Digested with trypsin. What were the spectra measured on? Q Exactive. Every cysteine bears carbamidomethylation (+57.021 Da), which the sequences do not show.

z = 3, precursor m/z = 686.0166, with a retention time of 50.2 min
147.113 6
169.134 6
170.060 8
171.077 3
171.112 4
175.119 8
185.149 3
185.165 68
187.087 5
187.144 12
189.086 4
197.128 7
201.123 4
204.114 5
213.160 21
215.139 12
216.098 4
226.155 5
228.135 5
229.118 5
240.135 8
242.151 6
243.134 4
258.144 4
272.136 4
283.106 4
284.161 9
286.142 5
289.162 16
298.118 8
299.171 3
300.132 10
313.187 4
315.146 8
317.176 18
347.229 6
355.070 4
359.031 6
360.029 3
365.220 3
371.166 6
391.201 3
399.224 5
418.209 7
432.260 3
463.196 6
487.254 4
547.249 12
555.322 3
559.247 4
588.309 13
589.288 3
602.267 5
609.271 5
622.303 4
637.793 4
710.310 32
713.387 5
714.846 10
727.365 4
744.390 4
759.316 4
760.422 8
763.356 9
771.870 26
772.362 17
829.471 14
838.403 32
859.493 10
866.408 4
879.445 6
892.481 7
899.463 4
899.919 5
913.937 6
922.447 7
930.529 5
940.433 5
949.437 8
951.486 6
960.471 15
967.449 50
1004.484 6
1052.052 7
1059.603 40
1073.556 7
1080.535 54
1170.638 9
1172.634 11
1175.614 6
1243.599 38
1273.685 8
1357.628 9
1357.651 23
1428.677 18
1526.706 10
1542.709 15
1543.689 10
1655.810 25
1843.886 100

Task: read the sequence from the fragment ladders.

A neutral mass of 2055.028 Da follows from the precursor at m/z 686.0166 with charge 3+.

y series | from C-terminus | start H2O + H+ (19.018):
y1 175.119: +156.101 = R
y2 289.162: +114.043 = N
y3 418.209: +129.047 = E
y4 547.249: +129.040 = E
y5 710.310: +163.061 = Y
y6 838.403: +128.093 = K
y7 967.449: +129.046 = E
y8 1080.535: +113.086 = L/I
y9 1243.599: +163.064 = Y
y10 1357.628: +114.029 = N
y11 1428.677: +71.049 = A
y12 1542.709: +114.032 = N
y13 1655.810: +113.101 = L/I
y15 1843.886: +188.076 = a gap consistent with G + M, or S + T
Last y ion to MH+: 212.15 = a gap consistent with L/I + V

From these steps alone: {212.15}{188.076}LNANYLEKYEENR. Mass does not tell L from I, so L stands for either.

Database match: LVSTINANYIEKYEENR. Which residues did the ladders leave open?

212.15 = LV (calculated 212.152)
188.076 = ST (calculated 188.080)
Whole peptide: calculated 2055.027 Da, measured 2055.028.

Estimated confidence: 0.99
Ion assignments: {"ST-H2O internal": 171.077, "y1": 175.119, "a2": 185.165, "TI-CO internal": 187.144, "ST internal": 189.086, "TI-H2O internal": 197.128, "b2": 213.160, "TI internal": 215.139, "IN internal": 228.135, "EK-H2O internal": 240.135, "IE internal": 243.134, "EK internal": 258.144, "y2-NH3": 272.136, "y2": 289.162, "INA internal": 299.171, "NAN internal": 300.132, "NYI internal": 391.201, "y3": 418.209, "NANY internal": 463.196, "y4": 547.249, "y9++": 622.303, "y5": 710.310, "y11++": 714.846, "y12-NH3++": 763.356, "y12++": 771.870, "y6": 838.403, "y15-NH3++": 913.937, "y15++": 922.447, "y7-H2O": 949.437, "y7": 967.449, "y8": 1080.535, "y9": 1243.599, "y10": 1357.628, "y11": 1428.677, "y12": 1542.709, "y13": 1655.810, "y15": 1843.886}